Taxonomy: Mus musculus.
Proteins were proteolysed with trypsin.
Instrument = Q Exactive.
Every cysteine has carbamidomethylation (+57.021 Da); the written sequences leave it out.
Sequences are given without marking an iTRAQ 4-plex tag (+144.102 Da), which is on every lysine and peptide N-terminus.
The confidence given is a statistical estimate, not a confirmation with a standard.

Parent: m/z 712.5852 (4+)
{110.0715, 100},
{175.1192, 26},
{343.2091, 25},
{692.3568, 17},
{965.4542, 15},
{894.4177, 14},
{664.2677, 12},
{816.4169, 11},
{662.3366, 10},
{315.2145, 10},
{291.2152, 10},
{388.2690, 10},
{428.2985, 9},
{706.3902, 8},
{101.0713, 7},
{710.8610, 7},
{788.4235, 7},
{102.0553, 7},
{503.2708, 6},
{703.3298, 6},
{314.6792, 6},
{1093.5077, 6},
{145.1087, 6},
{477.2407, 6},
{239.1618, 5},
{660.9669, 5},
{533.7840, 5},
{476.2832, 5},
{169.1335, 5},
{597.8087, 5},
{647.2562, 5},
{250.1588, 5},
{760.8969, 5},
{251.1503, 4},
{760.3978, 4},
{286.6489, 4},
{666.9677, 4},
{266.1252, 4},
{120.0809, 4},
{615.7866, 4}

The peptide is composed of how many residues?
23 amino acid residues.

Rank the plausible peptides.
RSDS(+79.97)MIHLQEPVHQASDSETLSR
Certainty: good
Lower-ranked matches: RS(+79.97)DSMIHLQEPVHQASDSETLSR [speculative]

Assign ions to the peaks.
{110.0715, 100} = immonium H,
{175.1192, 26} = y1,
{343.2091, 25} = ?,
{692.3568, 17} = y6,
{965.4542, 15} = y9,
{894.4177, 14} = y8,
{664.2677, 12} = ?,
{816.4169, 11} = b6-H3PO4,
{662.3366, 10} = b10-H3PO4++,
{315.2145, 10} = ?,
{291.2152, 10} = ?,
{388.2690, 10} = ?,
{428.2985, 9} = ?,
{706.3902, 8} = ?,
{101.0713, 7} = immonium Q,
{710.8610, 7} = b11-H3PO4++,
{788.4235, 7} = ?,
{102.0553, 7} = immonium E,
{503.2708, 6} = b3,
{703.3298, 6} = b5-H3PO4,
{314.6792, 6} = ?,
{1093.5077, 6} = y10,
{145.1087, 6} = intact tag,
{477.2407, 6} = b7-H3PO4++,
{239.1618, 5} = ?,
{660.9669, 5} = ?,
{533.7840, 5} = b8-H3PO4++,
{476.2832, 5} = y4,
{169.1335, 5} = ?,
{597.8087, 5} = b9-H3PO4++,
{647.2562, 5} = ?,
{250.1588, 5} = ?,
{760.8969, 5} = b12-H3PO4++ isotope,
{251.1503, 4} = int(IH),
{760.3978, 4} = b12-H3PO4++,
{286.6489, 4} = b4-H3PO4++,
{666.9677, 4} = ?,
{266.1252, 4} = int(HQ),
{120.0809, 4} = ?,
{615.7866, 4} = y11++

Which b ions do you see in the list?
b3.

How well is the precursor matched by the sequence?
That is an error of -0.8 ppm, since the calculated m/z is 712.5858.

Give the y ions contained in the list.
y1, y4, y6, y8, y9, y10 and y11.